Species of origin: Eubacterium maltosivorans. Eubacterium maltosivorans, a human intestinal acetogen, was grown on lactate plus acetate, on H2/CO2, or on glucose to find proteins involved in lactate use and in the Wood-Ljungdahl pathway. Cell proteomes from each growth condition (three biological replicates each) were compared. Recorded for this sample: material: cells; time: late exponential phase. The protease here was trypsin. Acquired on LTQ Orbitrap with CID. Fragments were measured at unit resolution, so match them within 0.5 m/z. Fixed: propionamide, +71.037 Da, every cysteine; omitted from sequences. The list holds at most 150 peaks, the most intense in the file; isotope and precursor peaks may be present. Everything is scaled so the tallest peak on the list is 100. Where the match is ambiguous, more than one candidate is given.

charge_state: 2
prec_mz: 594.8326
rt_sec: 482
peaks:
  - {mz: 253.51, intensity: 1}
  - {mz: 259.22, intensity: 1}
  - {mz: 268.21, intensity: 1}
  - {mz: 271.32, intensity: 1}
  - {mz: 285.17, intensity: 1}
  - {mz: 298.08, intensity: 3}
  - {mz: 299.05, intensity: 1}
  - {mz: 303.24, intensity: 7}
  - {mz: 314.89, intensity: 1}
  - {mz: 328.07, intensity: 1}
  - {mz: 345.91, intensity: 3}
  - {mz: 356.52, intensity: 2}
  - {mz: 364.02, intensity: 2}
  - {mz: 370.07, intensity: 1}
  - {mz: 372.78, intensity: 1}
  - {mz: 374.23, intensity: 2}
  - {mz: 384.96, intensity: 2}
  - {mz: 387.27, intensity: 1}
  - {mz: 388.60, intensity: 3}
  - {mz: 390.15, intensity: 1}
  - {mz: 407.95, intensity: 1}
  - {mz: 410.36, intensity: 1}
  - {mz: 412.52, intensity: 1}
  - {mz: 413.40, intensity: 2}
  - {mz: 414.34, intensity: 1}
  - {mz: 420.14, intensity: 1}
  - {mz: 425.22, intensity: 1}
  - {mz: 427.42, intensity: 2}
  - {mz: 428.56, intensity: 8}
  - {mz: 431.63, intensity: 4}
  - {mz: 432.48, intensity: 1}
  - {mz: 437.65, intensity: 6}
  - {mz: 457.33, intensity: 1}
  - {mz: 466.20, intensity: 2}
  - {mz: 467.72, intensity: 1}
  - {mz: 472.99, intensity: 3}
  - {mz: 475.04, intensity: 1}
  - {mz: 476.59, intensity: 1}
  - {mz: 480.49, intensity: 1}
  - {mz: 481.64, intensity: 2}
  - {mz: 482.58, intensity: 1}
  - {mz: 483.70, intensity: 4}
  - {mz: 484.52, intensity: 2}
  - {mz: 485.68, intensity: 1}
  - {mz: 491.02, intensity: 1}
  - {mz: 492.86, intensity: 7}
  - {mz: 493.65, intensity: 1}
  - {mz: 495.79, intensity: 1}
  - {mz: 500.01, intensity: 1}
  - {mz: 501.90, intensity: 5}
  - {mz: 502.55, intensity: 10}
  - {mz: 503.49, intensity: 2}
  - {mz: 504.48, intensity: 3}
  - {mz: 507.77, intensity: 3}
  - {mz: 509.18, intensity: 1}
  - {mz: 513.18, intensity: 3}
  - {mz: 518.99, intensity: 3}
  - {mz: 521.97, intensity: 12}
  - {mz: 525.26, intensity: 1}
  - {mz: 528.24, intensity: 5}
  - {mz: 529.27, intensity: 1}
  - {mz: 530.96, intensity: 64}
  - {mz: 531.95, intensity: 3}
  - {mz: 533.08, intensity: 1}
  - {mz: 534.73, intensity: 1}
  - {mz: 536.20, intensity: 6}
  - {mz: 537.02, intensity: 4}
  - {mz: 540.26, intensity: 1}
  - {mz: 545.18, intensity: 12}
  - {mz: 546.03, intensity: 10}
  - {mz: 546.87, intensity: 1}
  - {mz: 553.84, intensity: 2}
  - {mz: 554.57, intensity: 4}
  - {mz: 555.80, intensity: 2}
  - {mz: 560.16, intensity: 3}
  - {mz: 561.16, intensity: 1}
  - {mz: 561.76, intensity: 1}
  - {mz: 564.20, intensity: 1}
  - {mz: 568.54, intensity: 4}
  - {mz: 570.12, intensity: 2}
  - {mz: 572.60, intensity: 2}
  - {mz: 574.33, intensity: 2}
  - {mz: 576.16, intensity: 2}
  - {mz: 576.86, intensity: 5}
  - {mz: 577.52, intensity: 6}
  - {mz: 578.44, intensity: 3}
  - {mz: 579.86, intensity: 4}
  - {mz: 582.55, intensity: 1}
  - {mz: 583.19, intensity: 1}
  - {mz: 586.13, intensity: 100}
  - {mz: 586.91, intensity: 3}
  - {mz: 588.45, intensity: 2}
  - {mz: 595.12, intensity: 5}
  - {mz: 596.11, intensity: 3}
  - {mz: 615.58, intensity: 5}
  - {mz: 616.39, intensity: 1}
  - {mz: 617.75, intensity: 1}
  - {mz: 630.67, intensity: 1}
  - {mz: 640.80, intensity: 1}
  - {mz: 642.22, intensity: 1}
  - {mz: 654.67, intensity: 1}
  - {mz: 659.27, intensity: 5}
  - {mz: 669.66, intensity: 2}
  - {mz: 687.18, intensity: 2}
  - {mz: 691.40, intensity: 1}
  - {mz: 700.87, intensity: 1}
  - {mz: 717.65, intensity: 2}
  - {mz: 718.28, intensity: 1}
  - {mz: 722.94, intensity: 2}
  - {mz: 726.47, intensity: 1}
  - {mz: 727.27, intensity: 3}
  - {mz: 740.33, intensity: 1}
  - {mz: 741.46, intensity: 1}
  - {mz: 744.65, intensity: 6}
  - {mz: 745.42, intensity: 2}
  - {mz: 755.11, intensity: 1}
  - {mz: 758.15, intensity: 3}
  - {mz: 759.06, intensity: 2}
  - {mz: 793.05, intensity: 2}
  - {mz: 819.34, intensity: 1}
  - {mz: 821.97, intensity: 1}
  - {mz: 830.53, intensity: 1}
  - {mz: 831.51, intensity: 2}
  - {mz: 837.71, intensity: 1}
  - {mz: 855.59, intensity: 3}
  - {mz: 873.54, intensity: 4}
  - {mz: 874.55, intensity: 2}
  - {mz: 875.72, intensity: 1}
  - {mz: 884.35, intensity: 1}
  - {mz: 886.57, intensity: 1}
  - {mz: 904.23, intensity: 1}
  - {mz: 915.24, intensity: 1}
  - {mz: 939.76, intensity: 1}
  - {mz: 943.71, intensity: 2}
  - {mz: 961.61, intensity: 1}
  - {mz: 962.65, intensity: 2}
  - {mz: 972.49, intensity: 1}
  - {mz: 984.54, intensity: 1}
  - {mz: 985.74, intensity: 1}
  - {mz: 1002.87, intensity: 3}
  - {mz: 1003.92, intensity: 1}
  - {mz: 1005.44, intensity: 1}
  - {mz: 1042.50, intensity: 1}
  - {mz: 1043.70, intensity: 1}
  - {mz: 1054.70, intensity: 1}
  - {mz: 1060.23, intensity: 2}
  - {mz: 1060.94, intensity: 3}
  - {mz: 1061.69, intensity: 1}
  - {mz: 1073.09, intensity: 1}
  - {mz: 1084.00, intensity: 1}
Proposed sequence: VSEEELAKRK, secure
Mods: none; Molecular formula: C50H89N15O18; Calculated mass: 1187.6510 Da; Error: -0.3 ppm; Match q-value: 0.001; Observed mass: 1187.651 Da
Assigned peaks:
parent-H2O++ 586.13
y9++ 545.18
b9++ 521.97
y4 502.55
y7-H2O++ 428.56
y2 303.24
y6 744.65
y5 615.58
y3 431.63
y7 873.54
y7-H2O 855.59
b5 574.33
y3-H2O 413.40
b4-H2O 427.42
y4 isotope 503.49
y7 isotope 874.55
y5 isotope 616.39
y3 isotope 432.48